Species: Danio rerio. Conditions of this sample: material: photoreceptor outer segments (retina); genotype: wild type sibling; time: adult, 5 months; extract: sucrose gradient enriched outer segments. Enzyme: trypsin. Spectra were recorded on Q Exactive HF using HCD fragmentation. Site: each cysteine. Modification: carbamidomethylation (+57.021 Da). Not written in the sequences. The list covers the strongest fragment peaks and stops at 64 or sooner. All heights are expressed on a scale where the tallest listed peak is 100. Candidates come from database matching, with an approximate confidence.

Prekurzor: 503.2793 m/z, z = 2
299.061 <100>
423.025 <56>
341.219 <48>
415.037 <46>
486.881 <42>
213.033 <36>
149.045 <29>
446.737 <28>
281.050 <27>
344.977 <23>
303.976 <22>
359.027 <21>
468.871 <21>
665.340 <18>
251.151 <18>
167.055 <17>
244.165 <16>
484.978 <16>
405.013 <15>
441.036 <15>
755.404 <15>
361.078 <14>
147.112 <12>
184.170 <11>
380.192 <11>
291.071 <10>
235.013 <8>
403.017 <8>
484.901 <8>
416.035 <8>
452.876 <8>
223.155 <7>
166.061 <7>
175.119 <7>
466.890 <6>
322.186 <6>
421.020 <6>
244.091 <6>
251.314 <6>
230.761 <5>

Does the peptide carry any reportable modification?
Negative.

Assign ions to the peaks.
147.112 y1, 244.165 y2, 341.219 y3, 755.404 y6, 446.737 y7²⁺, 251.151 b2, 380.192 b3, 665.340 b5, 223.155 a2

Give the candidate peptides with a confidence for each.
IHEWVPPK
Assignment confidence: high, 99%
Also possible: none in contention

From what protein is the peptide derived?
NADH dehydrogenase [ubiquinone] 1 alpha subcomplex subunit 12 (ndufa12, Q498W6), residues 135 to 142.

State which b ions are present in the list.
b2, b3 and b5.